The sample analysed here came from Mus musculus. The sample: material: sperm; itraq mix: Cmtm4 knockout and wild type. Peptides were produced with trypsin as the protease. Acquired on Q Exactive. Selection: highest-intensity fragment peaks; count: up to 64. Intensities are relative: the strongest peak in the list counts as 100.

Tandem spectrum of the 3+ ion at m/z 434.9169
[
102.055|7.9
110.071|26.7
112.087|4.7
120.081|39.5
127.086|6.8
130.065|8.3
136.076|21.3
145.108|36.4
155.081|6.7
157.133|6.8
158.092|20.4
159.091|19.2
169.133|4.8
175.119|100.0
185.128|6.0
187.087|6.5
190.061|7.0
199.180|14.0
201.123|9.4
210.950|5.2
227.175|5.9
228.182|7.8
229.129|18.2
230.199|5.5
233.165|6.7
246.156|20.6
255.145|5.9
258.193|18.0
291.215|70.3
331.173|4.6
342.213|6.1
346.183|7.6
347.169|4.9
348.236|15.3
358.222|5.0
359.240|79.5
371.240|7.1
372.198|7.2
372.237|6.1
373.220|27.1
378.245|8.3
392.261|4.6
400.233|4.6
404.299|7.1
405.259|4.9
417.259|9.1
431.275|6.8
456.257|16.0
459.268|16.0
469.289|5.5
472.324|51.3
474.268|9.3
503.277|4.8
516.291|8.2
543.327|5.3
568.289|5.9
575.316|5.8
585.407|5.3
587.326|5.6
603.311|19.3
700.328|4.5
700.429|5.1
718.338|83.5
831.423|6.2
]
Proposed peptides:
  [iTRAQ4plex]-LDTEDLIIAR [99%]
Modified residues: an iTRAQ 4-plex tag on the N-terminus | Theoretical neutral mass: 1301.7313 Da | Matched intensity: 59% | Bond coverage: 9 of 9 | Protein's organism: Mus musculus | Measured neutral mass: 1301.729 Da | Residues the ladder does not order: none
Peak assignments: y(1) 175.119 | b(5) 718.338 | y(3) 359.240 | y(4) 472.324 | tag ion 145.108 | b(2) 373.220 | y(2) 246.156 | y(1)-NH3 158.092 | b(4) 603.311 | y(2)-NH3 229.129 | b(1) 258.193 | b(3)-H2O 456.257 | int(LI-CO) 199.180 | b(3) 474.268 | imm E 102.055 | int(IA-CO) 157.133 | b(6) 831.423 | y(3)-NH3 342.213 | int(IA) 185.128 | int(LI) 227.175 | a(4) 575.316 | a(1) 230.199 | y(5) 585.407 | y(6) 700.429 | imm R-NH3 112.087 | b(5)-H2O 700.328